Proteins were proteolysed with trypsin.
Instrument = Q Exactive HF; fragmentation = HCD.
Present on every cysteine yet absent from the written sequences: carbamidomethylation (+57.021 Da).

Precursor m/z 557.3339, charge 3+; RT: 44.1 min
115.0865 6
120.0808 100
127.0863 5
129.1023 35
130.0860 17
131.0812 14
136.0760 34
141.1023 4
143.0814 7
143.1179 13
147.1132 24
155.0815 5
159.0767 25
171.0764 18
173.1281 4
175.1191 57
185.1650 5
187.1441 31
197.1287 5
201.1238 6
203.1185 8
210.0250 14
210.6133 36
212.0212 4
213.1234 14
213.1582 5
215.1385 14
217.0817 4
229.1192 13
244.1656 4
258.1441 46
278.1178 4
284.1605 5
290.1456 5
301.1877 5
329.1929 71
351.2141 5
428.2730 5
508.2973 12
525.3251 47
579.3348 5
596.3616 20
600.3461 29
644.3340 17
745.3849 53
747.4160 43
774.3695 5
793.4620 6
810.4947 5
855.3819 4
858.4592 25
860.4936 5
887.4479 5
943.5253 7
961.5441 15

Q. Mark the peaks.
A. 120.0808: b2-NH3^2 | 175.1191: y1 | 258.1441: internal VAS | 351.2141: internal PPR | 428.2730: y3 | 508.2973: y4-NH3 | 525.3251: y4 | 579.3348: y5-NH3 | 596.3616: y5 | 600.3461: b6 | 747.4160: b7 | 793.4620: y7-NH3 | 810.4947: y7 | 860.4936: b8 | 961.5441: b9

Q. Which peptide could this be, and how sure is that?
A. {"RVASSVFITLAPPRR": "confident"}

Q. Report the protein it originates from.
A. Filamin-binding LIM protein 1 (FBLIM1, Q8WUP2), residues 8 to 22.

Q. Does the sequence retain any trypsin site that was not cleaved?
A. The count is 2, after R1 and R14.